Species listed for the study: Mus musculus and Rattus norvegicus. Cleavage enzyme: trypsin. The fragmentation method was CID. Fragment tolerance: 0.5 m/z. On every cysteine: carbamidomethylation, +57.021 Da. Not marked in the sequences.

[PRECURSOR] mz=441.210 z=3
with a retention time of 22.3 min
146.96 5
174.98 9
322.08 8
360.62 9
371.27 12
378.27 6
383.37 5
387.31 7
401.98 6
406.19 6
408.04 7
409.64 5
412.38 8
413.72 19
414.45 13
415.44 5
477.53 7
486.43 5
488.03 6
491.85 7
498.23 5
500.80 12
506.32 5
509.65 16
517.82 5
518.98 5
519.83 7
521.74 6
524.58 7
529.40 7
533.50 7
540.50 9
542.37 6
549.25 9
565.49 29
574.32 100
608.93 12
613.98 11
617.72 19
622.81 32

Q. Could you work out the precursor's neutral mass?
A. Evaluating 3 × (m/z − 1.00728) gives 1320.608 Da.

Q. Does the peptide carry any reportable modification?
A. Yes, the peptide bears oxidation on M10.

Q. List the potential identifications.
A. SSERPDTNLM(ox)R - very high

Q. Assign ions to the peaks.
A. y2 = 322.08, y4 = 549.25, y8++ = 509.65, y10++ = 617.72, y10+++ = 412.38, b7++ = 387.31, y10-H2O++ = 608.93, a2 = 146.96, y1 or b2 = 174.98, b9++ or y8-H2O++ = 500.80, y9++ or b10++ = 574.32

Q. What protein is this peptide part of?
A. Regulating synaptic membrane exocytosis 2 (Rims2, D9HP81, Mus musculus), residues 1097 to 1107.

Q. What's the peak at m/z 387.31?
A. You are looking at b7++ at m/z 387.31, which corresponds to the first 7 residues (SSERPDT), charge 2+.

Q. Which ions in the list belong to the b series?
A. b7.